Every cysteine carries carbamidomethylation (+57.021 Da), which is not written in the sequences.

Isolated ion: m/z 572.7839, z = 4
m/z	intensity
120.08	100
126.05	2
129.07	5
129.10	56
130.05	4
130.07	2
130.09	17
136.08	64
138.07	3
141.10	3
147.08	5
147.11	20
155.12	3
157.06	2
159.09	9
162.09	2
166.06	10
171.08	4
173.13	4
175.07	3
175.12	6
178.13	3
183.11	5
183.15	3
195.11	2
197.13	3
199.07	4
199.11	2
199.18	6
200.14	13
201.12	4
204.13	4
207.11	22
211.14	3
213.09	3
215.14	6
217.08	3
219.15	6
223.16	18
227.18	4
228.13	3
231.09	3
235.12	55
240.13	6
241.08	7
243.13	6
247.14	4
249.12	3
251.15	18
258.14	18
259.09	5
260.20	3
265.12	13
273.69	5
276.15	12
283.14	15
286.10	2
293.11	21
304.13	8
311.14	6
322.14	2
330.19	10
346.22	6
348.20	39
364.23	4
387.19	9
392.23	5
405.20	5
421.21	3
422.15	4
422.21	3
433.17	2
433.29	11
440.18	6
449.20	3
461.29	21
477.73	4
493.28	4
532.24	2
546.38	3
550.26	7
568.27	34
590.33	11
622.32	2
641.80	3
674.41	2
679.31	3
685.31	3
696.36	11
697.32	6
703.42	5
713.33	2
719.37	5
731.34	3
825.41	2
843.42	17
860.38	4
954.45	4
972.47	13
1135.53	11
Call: LPHILEESSFYEFKYEEK
How sure: confident, 99%
Protein's organism: Treponema denticola
Neutral mass: 2287.106 Da
Order not fixed by the main ion series: L1-P2, L5-E6, E7-S8, Y15-E16
Annotated peaks: 120.08 is Imm-F | 129.10 is y1-H2O | 130.09 is y1-NH3 | 136.08 is Imm-Y | 147.08 is int SS-CO | 147.11 is y1 | 157.06 is int SS-H2O | 175.07 is int SS | 183.15 is a2 | 199.07 is int ES-H2O | 199.18 is int IL-CO | 211.14 is b2 | 215.14 is int LE-CO | 217.08 is int ES | 223.16 is int HI-CO | 227.18 is int IL | 235.12 is int PH | 243.13 is int LE | 251.15 is int HI | 258.14 is y2-H2O | 265.12 is int YE-CO | 276.15 is y2 | 283.14 is int FY-CO | 293.11 is int YE | 304.13 is int SSF-H2O | 311.14 is int FY | 322.14 is int SSF | 330.19 is b3-H2O | 348.20 is b3 | 364.23 is int HIL | 387.19 is y3-H2O | 421.21 is int KYE | 422.15 is int YEE | 422.21 is y6^2+ | 433.29 is a4 | 440.18 is int FYE | 461.29 is b4 | 477.73 is y7-H2O^2+ | 493.28 is int HILE | 568.27 is y4 | 590.33 is int PHILE | 641.80 is y9^2+ | 685.31 is y10^2+ | 696.36 is y5 | 703.42 is b6 | 719.37 is int PHILEE | 825.41 is y6-H2O | 843.42 is y6 | 954.45 is y7-H2O | 972.47 is y7 | 1135.53 is y8

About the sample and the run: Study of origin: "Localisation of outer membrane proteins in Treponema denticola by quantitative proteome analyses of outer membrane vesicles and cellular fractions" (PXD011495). In terms of species, the sample is from Treponema denticola ATCC 35405. Sample details: strain: ATCC 35405. Proteolysis: trypsin. The instrument was Q Exactive.